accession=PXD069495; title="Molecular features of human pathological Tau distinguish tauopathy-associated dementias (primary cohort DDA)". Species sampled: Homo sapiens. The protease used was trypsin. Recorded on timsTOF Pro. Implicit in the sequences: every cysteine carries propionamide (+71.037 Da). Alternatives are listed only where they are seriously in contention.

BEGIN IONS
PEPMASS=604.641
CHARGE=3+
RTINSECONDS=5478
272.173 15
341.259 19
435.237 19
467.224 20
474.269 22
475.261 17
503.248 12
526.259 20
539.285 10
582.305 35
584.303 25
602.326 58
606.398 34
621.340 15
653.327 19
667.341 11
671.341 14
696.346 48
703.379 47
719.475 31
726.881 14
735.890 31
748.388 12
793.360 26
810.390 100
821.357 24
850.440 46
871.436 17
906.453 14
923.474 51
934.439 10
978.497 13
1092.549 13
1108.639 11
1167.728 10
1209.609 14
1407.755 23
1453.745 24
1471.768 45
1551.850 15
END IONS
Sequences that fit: {"SGTASVVCLLNNFYPR": "secure, 99%"}
Mods: only the fixed ones
Calculated mass: 1810.9036 Da
Explained intensity: 43%
Backbone bonds with an ion: 9 of 15
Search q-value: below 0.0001
Order not shown by the fragments: S1-A4, S5-V6, C8-L9, P15-R16
Fragment ions: 272.17 y2, 435.24 y3, 503.25 b6, 582.31 y4, 584.30 b7-H2O, 602.33 b7, 696.35 y5, 748.39 y12(2+), 793.36 y6-NH3, 810.39 y6, 871.44 b9-H2O, 906.45 y7-NH3, 923.47 y7
Another precursor seems to contribute: LKVPPAINQFTQALDR (3+), giving 474.27 y4, 606.40 b6, 703.38 y6, 850.44 y7, 978.50 y8, 1092.55 y9